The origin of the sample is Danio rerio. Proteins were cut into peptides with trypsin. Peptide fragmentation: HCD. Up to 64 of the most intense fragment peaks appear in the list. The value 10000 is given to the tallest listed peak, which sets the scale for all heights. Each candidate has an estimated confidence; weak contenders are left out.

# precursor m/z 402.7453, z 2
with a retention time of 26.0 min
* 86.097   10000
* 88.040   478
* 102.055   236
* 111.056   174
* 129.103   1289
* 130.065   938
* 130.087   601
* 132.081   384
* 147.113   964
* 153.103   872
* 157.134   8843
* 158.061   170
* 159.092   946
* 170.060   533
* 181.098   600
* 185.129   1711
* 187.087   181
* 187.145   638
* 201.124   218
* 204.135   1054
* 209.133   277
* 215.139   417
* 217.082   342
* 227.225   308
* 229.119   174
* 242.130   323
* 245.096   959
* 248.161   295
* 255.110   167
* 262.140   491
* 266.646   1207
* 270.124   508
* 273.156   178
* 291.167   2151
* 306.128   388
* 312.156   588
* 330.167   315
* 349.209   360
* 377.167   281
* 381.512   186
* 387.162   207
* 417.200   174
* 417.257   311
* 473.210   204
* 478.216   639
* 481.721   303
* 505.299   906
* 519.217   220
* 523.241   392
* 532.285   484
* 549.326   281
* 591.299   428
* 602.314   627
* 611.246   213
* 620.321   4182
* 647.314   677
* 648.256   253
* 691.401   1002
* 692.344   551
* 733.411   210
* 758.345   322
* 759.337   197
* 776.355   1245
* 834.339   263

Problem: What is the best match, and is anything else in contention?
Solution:
1) LAASLTTK 98%

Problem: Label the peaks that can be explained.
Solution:
imm(L/I): 86.097
y1-H2O: 129.103
y1-NH3: 130.087
y1: 147.113
a2: 157.134
b2: 185.129
internal LT-CO: 187.145
internal SL: 201.124
internal LT: 215.139
y2: 248.161
y3: 349.209
y5: 549.326
y7: 691.401

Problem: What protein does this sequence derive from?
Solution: Cytochrome b-c1 complex subunit 2, mitochondrial (uqcrc2b, Q6IQ59), residues 86 to 93.

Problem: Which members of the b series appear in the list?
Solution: b2.